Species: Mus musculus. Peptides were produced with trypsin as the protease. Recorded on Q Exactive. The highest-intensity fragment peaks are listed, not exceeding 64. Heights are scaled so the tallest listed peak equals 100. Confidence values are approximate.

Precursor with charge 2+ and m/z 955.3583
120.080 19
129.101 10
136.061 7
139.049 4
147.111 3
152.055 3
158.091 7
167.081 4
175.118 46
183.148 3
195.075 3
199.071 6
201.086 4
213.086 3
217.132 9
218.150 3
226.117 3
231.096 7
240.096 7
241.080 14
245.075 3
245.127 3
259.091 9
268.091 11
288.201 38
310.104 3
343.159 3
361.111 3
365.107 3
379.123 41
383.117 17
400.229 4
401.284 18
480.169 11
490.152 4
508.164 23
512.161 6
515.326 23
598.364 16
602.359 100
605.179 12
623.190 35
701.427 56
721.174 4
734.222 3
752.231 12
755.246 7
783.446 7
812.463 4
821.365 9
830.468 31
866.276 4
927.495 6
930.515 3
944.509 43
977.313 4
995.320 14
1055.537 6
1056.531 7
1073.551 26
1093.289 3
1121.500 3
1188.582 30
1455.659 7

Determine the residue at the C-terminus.
The residue is arginine (R).

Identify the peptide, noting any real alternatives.
- EES(ph)S(ph)EDENEVSNILR [99%]

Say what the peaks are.
158.09 (y1-NH3); 175.12 (y1); 231.10 (a2); 241.08 (b2-H2O); 245.08 (internal-ED); 259.09 (b2); 288.20 (y2); 343.16 (internal-NEV); 401.28 (y3); 515.33 (y4); 602.36 (y5); 701.43 (y6); 812.46 (y7-H2O); 830.47 (y7); 944.51 (y8); 1055.54 (y9-H2O); 1056.53 (y9-NH3); 1073.55 (y9); 1188.58 (y10)

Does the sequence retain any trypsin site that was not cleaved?
No site was missed.